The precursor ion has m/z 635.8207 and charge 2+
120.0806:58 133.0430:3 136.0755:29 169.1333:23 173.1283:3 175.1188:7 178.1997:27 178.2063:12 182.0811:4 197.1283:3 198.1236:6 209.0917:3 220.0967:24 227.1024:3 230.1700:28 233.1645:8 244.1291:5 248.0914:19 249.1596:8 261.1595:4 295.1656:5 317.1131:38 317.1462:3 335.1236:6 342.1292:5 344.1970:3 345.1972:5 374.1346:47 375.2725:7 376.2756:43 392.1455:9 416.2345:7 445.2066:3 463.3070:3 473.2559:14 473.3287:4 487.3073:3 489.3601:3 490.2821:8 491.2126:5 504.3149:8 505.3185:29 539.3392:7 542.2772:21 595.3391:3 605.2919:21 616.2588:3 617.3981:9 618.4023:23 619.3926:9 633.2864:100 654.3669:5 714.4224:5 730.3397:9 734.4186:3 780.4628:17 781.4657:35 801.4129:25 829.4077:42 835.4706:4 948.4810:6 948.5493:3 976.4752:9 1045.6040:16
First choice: [TMT6plex]-DAGC[Carbamidomethyl]PVFLY (confidence 0.99)
Formula: C56[13C]4H88N11[15N]O16S | Calculated mass: 1269.6267 Da | Explained intensity: 40% | Bond coverage: 8 of 8 | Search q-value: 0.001 | Observed mass: 1269.627 Da
Fragment annotation: b_4 at 633.2864 | imm(F) at 120.0806 | b_6 at 829.4077 | imm(Y) at 136.0755 | intact tag at 230.1700 | a_6 at 801.4129 | a_4 at 605.2919 | b_3 at 473.2559 | b_5 at 730.3397 | b_7 at 976.4752 | b_2 at 416.2345 | a_7 at 948.4810 | b_1 at 345.1972 | y_2 at 295.1656 | y_1 at 182.0811 | int(PVF) at 344.1970 | imm(C(cam)) at 133.0430

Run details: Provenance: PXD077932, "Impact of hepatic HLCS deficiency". Material from Mus musculus was analysed. Proteins were cut into peptides with trypsin. Precursors were fragmented using HCD; instrument: Orbitrap Fusion Lumos.